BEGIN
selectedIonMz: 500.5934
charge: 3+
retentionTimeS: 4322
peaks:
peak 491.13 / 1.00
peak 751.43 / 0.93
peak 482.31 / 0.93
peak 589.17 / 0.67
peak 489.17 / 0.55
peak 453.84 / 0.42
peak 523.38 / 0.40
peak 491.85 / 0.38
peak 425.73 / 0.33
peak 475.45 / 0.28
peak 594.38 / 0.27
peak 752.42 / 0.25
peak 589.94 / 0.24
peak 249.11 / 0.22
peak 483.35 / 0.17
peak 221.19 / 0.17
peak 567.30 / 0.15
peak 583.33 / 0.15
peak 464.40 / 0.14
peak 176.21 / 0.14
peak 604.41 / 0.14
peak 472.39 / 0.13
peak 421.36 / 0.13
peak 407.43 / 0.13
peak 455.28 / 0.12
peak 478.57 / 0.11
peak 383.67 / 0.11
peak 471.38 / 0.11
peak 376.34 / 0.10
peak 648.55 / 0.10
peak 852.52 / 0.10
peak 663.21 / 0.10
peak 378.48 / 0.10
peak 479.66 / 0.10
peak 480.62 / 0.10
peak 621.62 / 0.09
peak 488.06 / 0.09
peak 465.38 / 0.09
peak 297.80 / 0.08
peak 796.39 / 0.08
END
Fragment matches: [(297.80, "y5++"), (383.67, "y6++"), (421.36, "b4"), (453.84, "b8++"), (489.17, "b9++"), (523.38, "y4"), (594.38, "y5")]
Top candidate: IAHVELAD[Carbamidomethyl]AGQYR (prob. 0.80); or IAHVE[Carbamidomethyl]LADAGQYR (prob. 0.05)
Localization is not certain.
Protein match: Basement membrane-specific heparan sulfate proteoglycan core protein (HSPG2, P98160) | Position in protein: 3542-3554 | Protein's organism: Homo sapiens

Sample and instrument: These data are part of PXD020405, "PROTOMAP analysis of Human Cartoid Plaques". The sample originates from Homo sapiens. Proteins were subjected to digestion with trypsin. How were the ions fragmented? By CID. The fragment scans are low resolution (about ±0.5 m/z).